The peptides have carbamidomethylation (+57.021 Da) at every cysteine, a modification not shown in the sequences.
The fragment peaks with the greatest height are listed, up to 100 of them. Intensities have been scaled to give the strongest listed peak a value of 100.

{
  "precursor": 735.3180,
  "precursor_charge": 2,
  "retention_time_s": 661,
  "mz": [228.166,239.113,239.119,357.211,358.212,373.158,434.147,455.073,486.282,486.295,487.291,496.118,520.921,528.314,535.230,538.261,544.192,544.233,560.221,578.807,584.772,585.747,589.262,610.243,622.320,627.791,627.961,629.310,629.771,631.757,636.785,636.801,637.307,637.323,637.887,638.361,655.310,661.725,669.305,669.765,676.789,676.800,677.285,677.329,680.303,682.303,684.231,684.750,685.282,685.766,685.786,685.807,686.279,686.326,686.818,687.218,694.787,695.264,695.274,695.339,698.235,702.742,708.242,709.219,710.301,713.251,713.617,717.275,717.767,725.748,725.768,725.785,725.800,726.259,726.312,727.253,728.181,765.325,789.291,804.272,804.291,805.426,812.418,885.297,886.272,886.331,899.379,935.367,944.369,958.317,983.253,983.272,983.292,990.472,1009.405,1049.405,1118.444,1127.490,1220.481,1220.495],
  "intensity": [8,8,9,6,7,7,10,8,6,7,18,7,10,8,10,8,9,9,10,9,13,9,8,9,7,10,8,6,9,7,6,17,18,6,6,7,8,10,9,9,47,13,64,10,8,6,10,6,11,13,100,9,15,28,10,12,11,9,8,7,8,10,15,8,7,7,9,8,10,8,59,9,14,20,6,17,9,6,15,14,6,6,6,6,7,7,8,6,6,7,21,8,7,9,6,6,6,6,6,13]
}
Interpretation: IHTGEKPY[+79.9663]ECR
Confidence in the match: tentative
Other possibilities: LHTGEKPY[+79.9663]ECR [doubtful]
The sequence fits with Ile and with Leu.
Precursor neutral mass: 1468.621 Da
Labelled peaks (best match):
| m/z | ion |
|---|---|
| 804.272 | y5+ |
| 1118.444 | y8+ |
| 610.243 | y9++ |
| 538.261 | b5+ |
| 669.765 | y10-H2O++ |
| 686.326 | parent-H3PO4++ |
| 726.312 | parent-H2O++ |

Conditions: Derived from Homo sapiens. Experimental condition: strain: HEK293T; material: cell lysate; extract: TiO2 phosphopeptide enrichment. Protease used: trypsin.